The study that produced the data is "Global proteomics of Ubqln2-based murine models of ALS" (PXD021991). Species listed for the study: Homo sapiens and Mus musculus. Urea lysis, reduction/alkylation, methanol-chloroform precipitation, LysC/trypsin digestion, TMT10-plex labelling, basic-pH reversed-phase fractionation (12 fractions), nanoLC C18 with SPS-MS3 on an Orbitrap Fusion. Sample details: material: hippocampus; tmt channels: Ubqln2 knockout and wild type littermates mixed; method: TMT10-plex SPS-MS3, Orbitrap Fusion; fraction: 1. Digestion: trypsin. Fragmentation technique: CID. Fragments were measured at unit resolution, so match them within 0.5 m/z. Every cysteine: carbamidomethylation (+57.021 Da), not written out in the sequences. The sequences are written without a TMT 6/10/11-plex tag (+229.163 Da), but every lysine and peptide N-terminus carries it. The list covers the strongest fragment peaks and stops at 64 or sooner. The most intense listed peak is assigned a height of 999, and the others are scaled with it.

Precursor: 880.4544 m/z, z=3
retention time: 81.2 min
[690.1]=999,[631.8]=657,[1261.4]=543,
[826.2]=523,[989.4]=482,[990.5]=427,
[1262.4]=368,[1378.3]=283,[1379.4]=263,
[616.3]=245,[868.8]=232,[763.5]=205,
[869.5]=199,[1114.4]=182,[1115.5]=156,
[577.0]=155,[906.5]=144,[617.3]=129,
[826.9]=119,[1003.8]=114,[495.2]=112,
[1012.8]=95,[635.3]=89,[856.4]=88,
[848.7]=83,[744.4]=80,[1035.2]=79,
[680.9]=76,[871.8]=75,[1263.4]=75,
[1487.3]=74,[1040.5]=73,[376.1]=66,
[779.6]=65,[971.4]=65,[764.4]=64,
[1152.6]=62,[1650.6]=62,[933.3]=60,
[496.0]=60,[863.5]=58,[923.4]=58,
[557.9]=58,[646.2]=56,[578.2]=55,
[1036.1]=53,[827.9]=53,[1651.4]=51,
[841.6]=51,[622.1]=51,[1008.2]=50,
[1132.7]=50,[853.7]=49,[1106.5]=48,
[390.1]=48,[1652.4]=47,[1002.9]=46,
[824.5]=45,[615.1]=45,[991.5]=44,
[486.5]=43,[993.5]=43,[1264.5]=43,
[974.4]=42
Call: TVSVPSEGQFPEYPQEGTTK
Est. probability: 0.90
Precursor mass error: -4.5 ppm; Bond coverage: 7 of 19; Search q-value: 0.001; Protein's organism: Mus musculus; Neutral mass: 2638.341 Da
Ions assigned:
[690.1]=999 [y10++],[631.8]=657 [b10++],[1261.4]=543 [b10],
[826.2]=523 [b13++],[989.4]=482 [y7],[990.5]=427 [?],
[1262.4]=368 [b10 iso1],[1378.3]=283 [?],[1379.4]=263 [?],
[616.3]=245 [b4],[868.8]=232 [?],[763.5]=205 [y11++],
[869.5]=199 [?],[1114.4]=182 [b9],[1115.5]=156 [b9 iso1],
[577.0]=155 [y8++],[906.5]=144 [?],[617.3]=129 [b4 iso1],
[826.9]=119 [?],[1003.8]=114 [y16-NH3++ or y16-H2O++],[495.2]=112 [y7++],
[1012.8]=95 [y16++],[635.3]=89 [y4],[856.4]=88 [?],
[848.7]=83 [?],[744.4]=80 [b12++],[1035.2]=79 [?],
[680.9]=76 [?],[871.8]=75 [?],[1263.4]=75 [?],
[1487.3]=74 [?],[1040.5]=73 [?],[376.1]=66 [y1],
[779.6]=65 [?],[971.4]=65 [y7-H2O],[764.4]=64 [?],
[1152.6]=62 [y8],[1650.6]=62 [b13],[933.3]=60 [?],
[496.0]=60 [?],[863.5]=58 [?],[923.4]=58 [?],
[557.9]=58 [?],[646.2]=56 [?],[578.2]=55 [?],
[1036.1]=53 [?],[827.9]=53 [?],[1651.4]=51 [?],
[841.6]=51 [?],[622.1]=51 [?],[1008.2]=50 [?],
[1132.7]=50 [?],[853.7]=49 [?],[1106.5]=48 [?],
[390.1]=48 [?],[1652.4]=47 [?],[1002.9]=46 [b16++],
[824.5]=45 [?],[615.1]=45 [?],[991.5]=44 [?],
[486.5]=43 [?],[993.5]=43 [?],[1264.5]=43 [?],
[974.4]=42 [?]